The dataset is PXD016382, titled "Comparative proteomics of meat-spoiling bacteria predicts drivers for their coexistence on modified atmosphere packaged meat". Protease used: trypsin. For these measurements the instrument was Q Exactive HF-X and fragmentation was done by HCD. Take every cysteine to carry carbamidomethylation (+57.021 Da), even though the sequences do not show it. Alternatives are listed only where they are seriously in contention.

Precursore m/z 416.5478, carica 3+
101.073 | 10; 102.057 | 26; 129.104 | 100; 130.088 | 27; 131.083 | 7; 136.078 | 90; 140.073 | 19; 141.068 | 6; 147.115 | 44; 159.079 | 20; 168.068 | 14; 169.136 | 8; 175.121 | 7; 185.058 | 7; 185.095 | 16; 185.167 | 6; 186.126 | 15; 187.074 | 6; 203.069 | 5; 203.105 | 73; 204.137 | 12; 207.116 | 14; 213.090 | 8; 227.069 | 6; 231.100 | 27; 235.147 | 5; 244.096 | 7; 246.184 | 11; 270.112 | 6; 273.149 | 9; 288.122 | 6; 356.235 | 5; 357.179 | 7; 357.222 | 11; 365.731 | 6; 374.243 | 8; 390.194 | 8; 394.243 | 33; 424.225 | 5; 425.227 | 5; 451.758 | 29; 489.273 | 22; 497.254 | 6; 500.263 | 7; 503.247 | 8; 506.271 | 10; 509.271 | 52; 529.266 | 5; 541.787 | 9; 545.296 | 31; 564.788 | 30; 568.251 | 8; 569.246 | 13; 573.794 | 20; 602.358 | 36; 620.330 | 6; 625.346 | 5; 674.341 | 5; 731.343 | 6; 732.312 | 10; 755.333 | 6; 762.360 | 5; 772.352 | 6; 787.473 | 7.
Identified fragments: 101.073 is Imm-Q, 102.057 is Imm-E, 129.104 is y1-H2O, 130.088 is y1-NH3, 147.115 is y1, 186.126 is int(GK), 203.105 is a2, 213.090 is b2-H2O, 231.100 is b2, 244.096 is int(DQ), 246.184 is y2, 356.235 is y3-H2O, 357.179 is int(LDQ), 357.222 is y3-NH3, 365.731 is y6 2+, 374.243 is y3, 394.243 is y7 2+, 451.758 is y8 2+, 489.273 is y4, 500.263 is y9-H2O 2+, 509.271 is y9 2+, 564.788 is y10-H2O 2+, 573.794 is y10 2+, 602.358 is y5, 787.473 is y7
Rank 1: TEDN(deam)GKLDQVK (very high)
Mods: deamidation on N4
Elemental formula: C51H86N14O22
Calculated mass: 1246.6041 Da
Matched intensity: 60%
Bonds covered: 10 of 10
From protein: CsbD family protein (CKN69_06385, A0A2R8A3H7)
Taxon: Carnobacterium divergens
Order taken from the database: none